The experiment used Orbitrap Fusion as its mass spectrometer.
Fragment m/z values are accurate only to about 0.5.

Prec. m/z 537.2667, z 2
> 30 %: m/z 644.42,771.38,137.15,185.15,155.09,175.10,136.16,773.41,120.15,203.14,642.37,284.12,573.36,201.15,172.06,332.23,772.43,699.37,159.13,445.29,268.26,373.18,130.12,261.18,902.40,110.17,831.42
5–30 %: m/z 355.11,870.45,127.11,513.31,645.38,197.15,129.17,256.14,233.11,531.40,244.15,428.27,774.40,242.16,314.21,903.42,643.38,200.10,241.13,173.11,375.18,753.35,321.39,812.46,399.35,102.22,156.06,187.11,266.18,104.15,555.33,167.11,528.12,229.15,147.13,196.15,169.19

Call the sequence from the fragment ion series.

The neutral mass calculated from the precursor m/z 537.2667 and charge 2+ is 1072.519 Da.

y ions: C-terminus first, starting mass water plus a proton (19.018):
y? 185.15: +166.13 = a stretch that the mass alone does not identify
y? 332.23: +147.08 = F
y? 445.29: +113.06 = L/I
y? 573.36: +128.07 = K/Q
y? 644.42: +71.06 = A
y? 773.41: +128.99 = E
y? 902.40: +128.99 = E
From the last y ion to the intact peptide (MH+): 171.13 = a mass that would fit G + N

These steps get as far as <gap 171.13>EEA(K/Q)LF<gap 166.13>, leaving the gaps open. L is written for L/I.

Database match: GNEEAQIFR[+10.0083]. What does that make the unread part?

GN weighs 171.064, for the gap of 171.13.
R[+10.0083] weighs 166.109, for the gap of 166.13.
Its calculated mass is 1072.518 Da, and the precursor gives 1072.519.

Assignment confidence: 99%
Fragment annotation:
| m/z | ion |
|---|---|
| 185.15 | y1 |
| 332.23 | y2 |
| 445.29 | y3 |
| 573.36 | y4 |
| 644.42 | y5 |
| 773.41 | y6 |
| 902.40 | y7 |
| 172.06 | b2 |
| 167.11 | y1-H2O |
| 314.21 | y2-H2O |
| 428.27 | y3-NH3 |
| 155.09 | b2-NH3 |
| 284.12 | b3-NH3 |
| 120.15 | immonium F |
| 645.38 | y5 iso1 |
| 774.40 | y6 iso1 |
| 903.42 | y7 iso1 |